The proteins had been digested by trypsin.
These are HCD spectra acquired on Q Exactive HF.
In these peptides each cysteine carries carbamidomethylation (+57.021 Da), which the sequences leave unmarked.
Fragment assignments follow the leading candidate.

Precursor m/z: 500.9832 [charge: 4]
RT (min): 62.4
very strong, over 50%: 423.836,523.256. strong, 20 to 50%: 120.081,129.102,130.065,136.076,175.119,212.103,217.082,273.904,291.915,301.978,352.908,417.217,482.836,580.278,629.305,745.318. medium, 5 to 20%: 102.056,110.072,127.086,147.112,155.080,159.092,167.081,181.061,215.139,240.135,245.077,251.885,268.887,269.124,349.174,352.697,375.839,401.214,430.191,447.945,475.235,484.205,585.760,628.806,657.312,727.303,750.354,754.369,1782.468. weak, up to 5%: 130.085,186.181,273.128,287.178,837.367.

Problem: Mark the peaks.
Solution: immonium E at 102.056 | immonium F at 120.081 | int. GP-CO at 127.086 | int. GP at 155.080 | immonium W at 159.092 | y1 at 175.119 | int. PN at 212.103 | a2 at 217.082 | b2 at 245.077 | int. GPN at 269.124 | y8+++ at 349.174 | y5++ at 352.697 | y3 at 401.214 | y6++ at 417.217 | b4-H2O at 484.205 | y8++ at 523.256 | y9++ at 580.278 | y10++ at 628.806 | y15+++ at 629.305 | y11++ at 657.312 | b6-H2O at 727.303 | b6 at 745.318 | y12++ at 750.354

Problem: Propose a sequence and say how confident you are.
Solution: DEKEWGPNPDEFRPER
Reliability: 99%